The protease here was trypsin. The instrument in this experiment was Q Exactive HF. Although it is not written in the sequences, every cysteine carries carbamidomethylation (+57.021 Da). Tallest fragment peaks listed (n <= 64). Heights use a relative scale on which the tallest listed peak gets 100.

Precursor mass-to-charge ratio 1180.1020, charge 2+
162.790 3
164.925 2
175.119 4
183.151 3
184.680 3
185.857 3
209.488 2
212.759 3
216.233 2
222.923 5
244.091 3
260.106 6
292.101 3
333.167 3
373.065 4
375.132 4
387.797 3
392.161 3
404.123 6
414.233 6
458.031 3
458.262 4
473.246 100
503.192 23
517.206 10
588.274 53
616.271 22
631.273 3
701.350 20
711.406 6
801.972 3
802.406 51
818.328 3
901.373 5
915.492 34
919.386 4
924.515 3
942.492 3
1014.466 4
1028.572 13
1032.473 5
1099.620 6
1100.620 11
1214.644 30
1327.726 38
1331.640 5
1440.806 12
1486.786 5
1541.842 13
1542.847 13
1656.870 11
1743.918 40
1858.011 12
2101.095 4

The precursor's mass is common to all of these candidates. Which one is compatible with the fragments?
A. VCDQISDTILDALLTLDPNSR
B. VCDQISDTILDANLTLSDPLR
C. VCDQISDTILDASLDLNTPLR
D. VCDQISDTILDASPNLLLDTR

A, that is, VCDQISDTILDALLTLDPNSR. Per candidate, the matched b and y ions number 22 for A, 17 for B, 17 for C and 17 for D.

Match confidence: 90%
Peak identities: y1 = 175.12, y4 = 473.25, y5 = 588.27, y6 = 701.35, y7 = 802.41, y8 = 915.49, y9 = 1028.57, y10 = 1099.62, y11 = 1214.64, y12 = 1327.73, y13 = 1440.81, y14 = 1541.84, y15 = 1656.87, y16 = 1743.92, b2 = 260.11, b3 = 375.13, b4 = 503.19, b5 = 616.27, b7 = 818.33, b8 = 919.39, b9 = 1032.47, b12 = 1331.64, b8-H2O = 901.37, b9-H2O = 1014.47, int(DQ) = 244.09, int(CDQ) = 404.12, int(CDQI) = 517.21, y14 13C = 1542.85